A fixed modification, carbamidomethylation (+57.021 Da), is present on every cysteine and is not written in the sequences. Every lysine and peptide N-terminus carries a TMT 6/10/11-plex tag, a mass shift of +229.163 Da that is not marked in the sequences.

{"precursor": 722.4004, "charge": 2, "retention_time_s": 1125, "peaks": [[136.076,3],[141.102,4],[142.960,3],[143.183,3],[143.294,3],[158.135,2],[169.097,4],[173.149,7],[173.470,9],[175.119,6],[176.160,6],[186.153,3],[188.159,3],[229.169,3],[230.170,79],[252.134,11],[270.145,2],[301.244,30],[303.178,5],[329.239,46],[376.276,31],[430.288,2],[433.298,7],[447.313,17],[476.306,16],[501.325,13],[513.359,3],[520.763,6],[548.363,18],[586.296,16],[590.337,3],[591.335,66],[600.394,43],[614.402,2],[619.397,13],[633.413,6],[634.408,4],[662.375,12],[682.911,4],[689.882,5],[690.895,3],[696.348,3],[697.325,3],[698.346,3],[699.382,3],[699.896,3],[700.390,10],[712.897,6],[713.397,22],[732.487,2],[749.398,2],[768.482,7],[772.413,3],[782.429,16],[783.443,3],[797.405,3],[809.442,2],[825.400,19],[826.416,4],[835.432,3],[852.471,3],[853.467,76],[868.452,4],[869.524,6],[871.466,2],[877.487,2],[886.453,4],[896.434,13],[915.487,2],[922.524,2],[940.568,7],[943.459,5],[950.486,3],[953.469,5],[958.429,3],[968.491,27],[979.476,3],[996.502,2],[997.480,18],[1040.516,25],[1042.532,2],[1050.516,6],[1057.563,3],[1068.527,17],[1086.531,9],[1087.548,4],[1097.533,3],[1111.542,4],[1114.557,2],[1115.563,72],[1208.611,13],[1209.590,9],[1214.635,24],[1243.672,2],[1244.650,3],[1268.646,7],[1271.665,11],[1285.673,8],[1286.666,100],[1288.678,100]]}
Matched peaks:
y1 +K 376.28
y2 +A 447.31
y3 +T 548.36
y4 +A 619.40
y5 +M(+31.99) 782.43
y6 +A 853.47
y7 +D 968.49
y8 +F 1115.56
b1 +V 329.24
b2 +F 476.31
b3 +D 591.34
b4 +A 662.38
b5 +M(+31.99) 825.40
b6 +A 896.43
b7 +T 997.48
b8 +A 1068.53
y2-NH3 430.29
y7-H2O 950.49
b7-H2O 979.48
b8-H2O 1050.52
a1 301.24
a5 797.41
prec-H2O++ 713.40
tag ion 230.17
Peptide: VFDAM(+31.99)ATAK (90%)
Modified residues: dioxidation on M5
Theoretical neutral mass: 1442.7845 Da
Matched intensity: 50%
Cleavages seen: 8 of 8
Organism: Chlamydomonas reinhardtii
Observed mass: 1442.786 Da

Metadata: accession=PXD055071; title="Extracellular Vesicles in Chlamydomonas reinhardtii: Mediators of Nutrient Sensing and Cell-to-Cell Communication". The sample comes from Chlamydomonas reinhardtii. Cells grown in TAP or nitrogen-free TAP under continuous light at 25 °C; extracellular vesicles isolated from culture medium and proteins analysed by LC-MS/MS on an Orbitrap Fusion. Experimental condition: material: extracellular vesicles from culture medium. Proteolysis: trypsin. The measurements used Orbitrap Fusion as the mass spectrometer and HCD for fragmentation.